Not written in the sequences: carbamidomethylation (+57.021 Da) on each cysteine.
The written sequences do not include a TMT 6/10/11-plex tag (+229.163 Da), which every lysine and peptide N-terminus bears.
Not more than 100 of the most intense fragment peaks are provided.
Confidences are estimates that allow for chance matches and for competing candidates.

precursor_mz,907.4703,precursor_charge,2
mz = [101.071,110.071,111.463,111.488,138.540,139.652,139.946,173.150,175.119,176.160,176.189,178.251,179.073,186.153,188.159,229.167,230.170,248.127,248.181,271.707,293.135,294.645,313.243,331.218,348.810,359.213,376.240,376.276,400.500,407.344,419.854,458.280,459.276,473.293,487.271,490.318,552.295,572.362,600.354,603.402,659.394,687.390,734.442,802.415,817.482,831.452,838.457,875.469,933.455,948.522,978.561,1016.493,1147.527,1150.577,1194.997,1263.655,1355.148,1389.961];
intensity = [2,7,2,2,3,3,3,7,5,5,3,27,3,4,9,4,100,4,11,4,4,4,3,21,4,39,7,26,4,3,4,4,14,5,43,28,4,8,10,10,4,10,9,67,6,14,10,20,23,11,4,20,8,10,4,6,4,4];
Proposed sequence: EQLSDMM(+15.99)MINK
Confidence in the match: 95%
Mods: oxidation on M7
Theoretical neutral mass: 1812.9190 Da
Intensity explained: 73%
Protein's organism: Homo sapiens
Order taken from the database: none
Assigned peaks: 230.170 intact tag, 802.415 b(5), 487.271 b(2), 359.213 b(1), 490.318 y(2), 376.276 y(1), 933.455 b(6), 331.218 a(1), 875.469 prec-64(2+), 1016.493 b(7)-64, 459.276 a(2), 948.522 y(6)-64, 687.390 b(4), 1150.577 y(8)-64, 600.354 b(3), 603.402 y(3), 734.442 y(4), 1147.527 b(8)-64, 572.362 a(3), 817.482 y(5)-64, 1263.655 y(9)-64, 473.293 y(2)-17, 659.394 a(4), 101.071 immonium Q

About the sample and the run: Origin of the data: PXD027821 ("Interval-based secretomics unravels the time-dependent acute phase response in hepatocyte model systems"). The biological source of the sample is Homo sapiens. Experimental condition: material: secretome (cell culture supernatant). Cleaved with trypsin. Recorded on Q Exactive.